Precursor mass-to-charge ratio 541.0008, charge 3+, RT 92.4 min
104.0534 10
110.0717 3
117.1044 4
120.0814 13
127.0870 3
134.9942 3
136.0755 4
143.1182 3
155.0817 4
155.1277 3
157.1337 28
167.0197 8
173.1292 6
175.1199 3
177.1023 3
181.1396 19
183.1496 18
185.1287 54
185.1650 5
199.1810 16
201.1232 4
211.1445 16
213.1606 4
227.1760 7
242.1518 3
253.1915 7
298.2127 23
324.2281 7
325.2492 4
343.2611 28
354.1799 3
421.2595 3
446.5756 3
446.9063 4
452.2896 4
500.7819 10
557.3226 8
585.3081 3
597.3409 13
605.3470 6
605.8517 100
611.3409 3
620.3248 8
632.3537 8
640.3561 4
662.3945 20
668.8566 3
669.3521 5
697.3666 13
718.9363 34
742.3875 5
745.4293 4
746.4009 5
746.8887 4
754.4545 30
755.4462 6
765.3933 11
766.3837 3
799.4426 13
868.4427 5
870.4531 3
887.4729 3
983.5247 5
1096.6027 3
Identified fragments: 157.1337: a2, 181.1396: y1, 183.1496: int(LP-CO), 185.1287: b2, 199.1810: int(LL-CO), 211.1445: int(LP), 227.1760: int(LL), 242.1518: int(LQ), 298.2127: b3, 324.2281: int(LLP), 325.2492: y2-H2O, 343.2611: y2, 452.2896: int(PLLQ), 500.7819: y8++, 557.3226: y9++, 597.3409: y10-NH3++, 605.8517: y10++, 662.3945: y11++, 718.9363: y12++, 742.3875: y6-NH3, 754.4545: y13++, 870.4531: y7-NH3, 887.4729: y7, 983.5247: y8-NH3
Likeliest peptide: IALLPLLQAETDR(+6)R(+6)
Est. probability: 99%
Formula: C59[13C]12H125N21O21 | Mass error: +2.7 ppm | Matched intensity: 68% | Bonds covered: 9 of 13 | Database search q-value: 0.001 | From protein: NADH dehydrogenase [ubiquinone] 1 alpha subcomplex subunit 13 (NDUFA13, Q9P0J0) | Species: Homo sapiens | Observed mass: 1619.981 Da | Residues whose order the peaks leave open: Q8-D12

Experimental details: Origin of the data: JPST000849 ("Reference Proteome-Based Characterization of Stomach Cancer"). organism=Homo sapiens. Sample conditions: strain: SNU-1; material: cells; health: stomach cancer; fraction: fraction 7. The peptides result from digestion with trypsin. Run on Q Exactive, fragmented with HCD.